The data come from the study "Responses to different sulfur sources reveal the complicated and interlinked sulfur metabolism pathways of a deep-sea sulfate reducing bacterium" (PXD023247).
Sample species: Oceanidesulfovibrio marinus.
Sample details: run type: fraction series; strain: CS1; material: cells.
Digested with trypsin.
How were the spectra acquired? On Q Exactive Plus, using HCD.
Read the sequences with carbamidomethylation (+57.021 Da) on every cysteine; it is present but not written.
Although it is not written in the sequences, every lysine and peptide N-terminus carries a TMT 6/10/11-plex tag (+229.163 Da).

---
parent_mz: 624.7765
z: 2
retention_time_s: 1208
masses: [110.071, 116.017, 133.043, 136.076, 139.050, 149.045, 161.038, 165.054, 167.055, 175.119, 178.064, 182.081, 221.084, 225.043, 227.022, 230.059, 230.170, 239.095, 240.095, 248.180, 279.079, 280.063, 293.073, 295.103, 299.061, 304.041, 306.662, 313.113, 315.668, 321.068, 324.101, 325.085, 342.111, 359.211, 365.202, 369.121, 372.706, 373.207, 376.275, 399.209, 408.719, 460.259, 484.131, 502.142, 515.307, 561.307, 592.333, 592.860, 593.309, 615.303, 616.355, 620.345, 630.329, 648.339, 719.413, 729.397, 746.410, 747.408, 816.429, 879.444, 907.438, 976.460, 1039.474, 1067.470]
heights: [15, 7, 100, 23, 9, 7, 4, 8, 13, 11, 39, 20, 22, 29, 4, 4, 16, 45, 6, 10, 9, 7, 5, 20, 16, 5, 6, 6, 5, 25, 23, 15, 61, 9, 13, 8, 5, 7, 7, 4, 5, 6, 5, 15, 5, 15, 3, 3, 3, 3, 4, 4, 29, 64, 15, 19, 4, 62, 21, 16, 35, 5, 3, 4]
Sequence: ETTSVCCY
Confidence: 0.99
Mods: only the fixed ones
Elemental formula: C48[13C]4H82N11[15N]O19S2
Calculated monoisotopic mass: 1247.5365 Da
Bond coverage: 7 of 7
Protein's organism: Oceanidesulfovibrio marinus
Termini: one end was not made by the enzyme
Labelled peaks: immonium C(cam) at 133.043; b4 at 648.339; b5 at 747.408; y2 at 342.111; b6 at 907.438; b4-H2O at 630.329; y2-H2O at 324.101; immonium Y at 136.076; y1 at 182.081; b5-H2O at 729.397; whole tag at 230.170; a6 at 879.444; y3 at 502.142; b3 at 561.307; a5 at 719.413; b1 at 359.211; b2 at 460.259; y3-H2O at 484.131; a4 at 620.345; b7 at 1067.470; a7 at 1039.474